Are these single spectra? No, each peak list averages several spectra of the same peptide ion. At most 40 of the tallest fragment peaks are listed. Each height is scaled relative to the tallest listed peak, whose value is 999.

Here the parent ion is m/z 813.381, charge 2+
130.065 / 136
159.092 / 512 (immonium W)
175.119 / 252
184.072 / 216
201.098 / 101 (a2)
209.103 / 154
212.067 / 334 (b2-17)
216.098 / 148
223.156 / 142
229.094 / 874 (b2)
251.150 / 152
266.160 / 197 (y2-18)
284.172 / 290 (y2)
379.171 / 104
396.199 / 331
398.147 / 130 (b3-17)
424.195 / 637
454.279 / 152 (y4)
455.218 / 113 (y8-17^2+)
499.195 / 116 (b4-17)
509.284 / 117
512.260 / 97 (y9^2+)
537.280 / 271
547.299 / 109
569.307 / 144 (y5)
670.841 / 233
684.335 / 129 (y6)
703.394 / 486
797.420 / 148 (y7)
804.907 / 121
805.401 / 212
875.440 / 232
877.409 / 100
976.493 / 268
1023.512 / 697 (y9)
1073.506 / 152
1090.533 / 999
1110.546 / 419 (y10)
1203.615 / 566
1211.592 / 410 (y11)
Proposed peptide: NNWTSPELDDAVHK
Confidence: 0.99
Molecular formula: C70H104N20O25
Cleavages seen: 9 of 13

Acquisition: Organism: Escherichia coli. Dissociation method: HCD.